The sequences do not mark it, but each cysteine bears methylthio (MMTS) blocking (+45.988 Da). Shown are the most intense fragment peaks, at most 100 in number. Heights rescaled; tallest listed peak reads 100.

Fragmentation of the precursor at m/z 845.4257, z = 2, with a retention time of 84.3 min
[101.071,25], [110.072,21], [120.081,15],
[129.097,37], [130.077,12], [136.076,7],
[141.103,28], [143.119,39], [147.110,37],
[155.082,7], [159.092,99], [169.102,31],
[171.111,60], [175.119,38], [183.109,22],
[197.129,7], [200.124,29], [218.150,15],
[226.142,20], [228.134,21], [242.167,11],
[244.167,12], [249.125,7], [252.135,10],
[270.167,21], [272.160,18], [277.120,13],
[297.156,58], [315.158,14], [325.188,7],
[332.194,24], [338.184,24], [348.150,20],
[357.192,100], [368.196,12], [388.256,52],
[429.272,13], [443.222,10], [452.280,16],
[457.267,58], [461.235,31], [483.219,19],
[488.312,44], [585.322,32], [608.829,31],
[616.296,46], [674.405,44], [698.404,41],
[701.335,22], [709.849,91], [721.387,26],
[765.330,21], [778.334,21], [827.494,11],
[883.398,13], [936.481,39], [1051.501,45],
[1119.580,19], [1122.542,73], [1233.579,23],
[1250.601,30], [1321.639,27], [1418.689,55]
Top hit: GLTPAQADSQFLENAK
Chance of being right: 0.99
Elemental formula: C73H116N20O26 | Precursor mass error: -0.1 ppm | Intensity explained: 42% | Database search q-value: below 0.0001 | Source protein: Erythrocyte membrane protein band 4.1 like 2 (EPB41L2, A0A8V0XPT4) | Location: 365-380 | Neutral mass: 1688.837 Da
Peak annotations: imm(Q) = 101.071, imm(F) = 120.081, a2 = 143.119, y1 = 147.110, b2 = 171.111, y2 = 218.150, a3 = 244.167, b3 = 272.160, PAQ internal = 297.156, y3 = 332.194, y4-H2O = 443.222, y4 = 461.235, PAQAD internal = 483.219, y13-NH3 2+ = 701.335, y13 2+ = 709.849, y6 = 721.387, y8 = 936.481, y9 = 1051.501, y10 = 1122.542, y11-NH3 = 1233.579, y11 = 1250.601, y12 = 1321.639, y13 = 1418.689

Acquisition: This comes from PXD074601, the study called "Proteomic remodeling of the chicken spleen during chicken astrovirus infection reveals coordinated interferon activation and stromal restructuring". organism=Gallus gallus. Conditions of this sample: strain: specific-pathogen-free White Leghorn; material: spleen; time: 4 days post-infection. The digestion used trypsin. Note that the instrument was Q Exactive.